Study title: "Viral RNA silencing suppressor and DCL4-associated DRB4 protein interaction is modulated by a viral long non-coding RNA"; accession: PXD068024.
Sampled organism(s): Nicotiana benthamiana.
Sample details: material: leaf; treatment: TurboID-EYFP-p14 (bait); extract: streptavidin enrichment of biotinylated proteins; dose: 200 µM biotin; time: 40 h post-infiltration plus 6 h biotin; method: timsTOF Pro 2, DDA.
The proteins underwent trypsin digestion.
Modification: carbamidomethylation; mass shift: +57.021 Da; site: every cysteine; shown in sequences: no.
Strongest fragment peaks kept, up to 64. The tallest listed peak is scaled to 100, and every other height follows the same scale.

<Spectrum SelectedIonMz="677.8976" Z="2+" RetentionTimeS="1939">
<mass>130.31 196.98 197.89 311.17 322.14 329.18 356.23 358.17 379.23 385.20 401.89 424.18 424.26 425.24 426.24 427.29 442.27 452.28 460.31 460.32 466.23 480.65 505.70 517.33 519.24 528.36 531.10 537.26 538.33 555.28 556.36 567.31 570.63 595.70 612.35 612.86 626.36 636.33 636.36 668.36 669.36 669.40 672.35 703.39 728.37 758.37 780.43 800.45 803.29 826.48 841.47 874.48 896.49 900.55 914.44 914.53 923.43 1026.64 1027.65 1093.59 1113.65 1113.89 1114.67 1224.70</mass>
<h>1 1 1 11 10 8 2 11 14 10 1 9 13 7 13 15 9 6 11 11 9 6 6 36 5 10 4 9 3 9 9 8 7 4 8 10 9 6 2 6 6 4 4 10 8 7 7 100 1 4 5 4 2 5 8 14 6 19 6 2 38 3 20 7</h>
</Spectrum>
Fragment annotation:
y4: 460.31
y5 +G: 517.33
y7 +AD: 703.39
y8 +P: 800.45
y10 +IL: 1026.64
y11 +S: 1113.65
b3 +LQS: 329.18
b4 +I: 442.27
y9-NH3: 896.49
y12-NH3: 1224.70
y12-H2O++: 612.35
b3-H2O: 311.17
b4-H2O: 424.26
b4-NH3: 425.24
b5-NH3: 538.33
precursor-NH3++: 669.40
y12-H2O++ iso1: 612.86
Interpretation: LQSILPADGITVK
Reliability: 0.99
Alternative assignments: none in contention
Elemental formula: C61H107N15O19 | Calculated monoisotopic mass: 1353.7868 Da | Precursor mass error: -4.5 ppm | Explained intensity: 48% | Bonds covered: 7 of 12 | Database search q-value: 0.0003